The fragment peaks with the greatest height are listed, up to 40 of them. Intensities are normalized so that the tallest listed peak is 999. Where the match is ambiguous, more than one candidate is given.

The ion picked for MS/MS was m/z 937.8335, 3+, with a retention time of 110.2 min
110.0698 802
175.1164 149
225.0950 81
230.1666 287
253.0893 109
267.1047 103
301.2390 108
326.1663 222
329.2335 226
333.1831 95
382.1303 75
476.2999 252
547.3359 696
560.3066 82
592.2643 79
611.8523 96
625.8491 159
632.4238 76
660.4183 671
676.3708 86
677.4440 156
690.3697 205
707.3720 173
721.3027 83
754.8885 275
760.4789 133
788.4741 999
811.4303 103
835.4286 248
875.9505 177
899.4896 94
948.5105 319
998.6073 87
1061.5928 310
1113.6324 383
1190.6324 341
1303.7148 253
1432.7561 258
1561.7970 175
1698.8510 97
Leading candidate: [+229.1629]-VFALQPLDHEELELLQFQVSAR - 99%
PTMs: a TMT 6/10/11-plex tag on the N-terminus
Calculated monoisotopic mass: 2810.5170 Da
Precursor mass error: -13.6 ppm
Bonds covered: 18 of 21
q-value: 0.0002
Matched peaks: immonium H at 110.0698; y1 at 175.1164; int DH-CO at 225.0950; whole tag at 230.1666; int DH at 253.0893; int HE at 267.1047; a1 at 301.2390; int PLD at 326.1663; b1 at 329.2335; y3 at 333.1831; int DHE at 382.1303; b2 at 476.2999; b3 at 547.3359; y5 at 560.3066; int PLDHE at 592.2643; b9 2+ at 625.8491; a4 at 632.4238; b4 at 660.4183; b10 2+ at 690.3697; y6 at 707.3720; int PLDHEE at 721.3027; b11 2+ at 754.8885; a5 at 760.4789; b5 at 788.4741; b12 2+ at 811.4303; y7 at 835.4286; b13 2+ at 875.9505; y8 at 948.5105; b7 at 998.6073; y9 at 1061.5928; b8 at 1113.6324; y10 at 1190.6324; y11 at 1303.7148; y12 at 1432.7561; y13 at 1561.7970; y14 at 1698.8510

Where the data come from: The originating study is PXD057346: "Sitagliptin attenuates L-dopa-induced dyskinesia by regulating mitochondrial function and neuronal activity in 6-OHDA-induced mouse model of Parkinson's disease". The sample analysed here came from Mus musculus. Conditions of this sample: run type: fraction series; material: striatum; mixed conditions: vehicle + L-dopa and sitagliptin + L-dopa; fraction: fraction 09. Digestion protease: trypsin. Setup: Orbitrap Exploris 240, HCD.